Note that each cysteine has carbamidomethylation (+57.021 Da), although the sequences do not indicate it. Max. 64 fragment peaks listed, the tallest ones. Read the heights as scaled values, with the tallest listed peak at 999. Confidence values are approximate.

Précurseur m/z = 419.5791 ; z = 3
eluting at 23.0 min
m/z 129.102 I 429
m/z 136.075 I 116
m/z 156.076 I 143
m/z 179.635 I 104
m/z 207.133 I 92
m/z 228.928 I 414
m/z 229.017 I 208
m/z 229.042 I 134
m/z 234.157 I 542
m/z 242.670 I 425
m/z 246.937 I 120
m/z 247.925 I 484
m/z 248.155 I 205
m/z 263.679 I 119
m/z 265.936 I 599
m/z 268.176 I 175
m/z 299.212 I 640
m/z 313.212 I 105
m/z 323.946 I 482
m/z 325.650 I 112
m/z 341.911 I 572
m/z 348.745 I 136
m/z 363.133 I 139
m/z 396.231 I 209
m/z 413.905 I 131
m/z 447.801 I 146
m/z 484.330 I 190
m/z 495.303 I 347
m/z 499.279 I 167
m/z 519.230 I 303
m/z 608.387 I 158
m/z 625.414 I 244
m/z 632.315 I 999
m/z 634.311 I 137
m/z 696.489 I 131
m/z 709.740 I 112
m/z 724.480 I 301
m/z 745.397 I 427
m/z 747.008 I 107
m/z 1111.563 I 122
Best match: KRQVLIRPCS
P(correct): 0.99
Theoretical neutral mass: 1255.7183 Da; Error: -2.3 ppm; Precursor neutral mass: 1255.715 Da
What each peak is:
363.133  y3
519.230  y4
632.315  y5
745.397  y6
207.133  b3++
625.414  b5
313.212  b5++
447.801  b7++
268.176  b2-NH3
396.231  b3-NH3
495.303  b4-NH3
248.155  b4-NH3++
608.387  b5-NH3
413.905  prec-NH3+++

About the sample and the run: Sample species: Homo sapiens. Sample conditions: material: frontal cortex; clinical group: Alzheimer's disease. Proteolytic enzyme: Lys-N. The instrument in this experiment was Orbitrap Eclipse; ions were fragmented by HCD.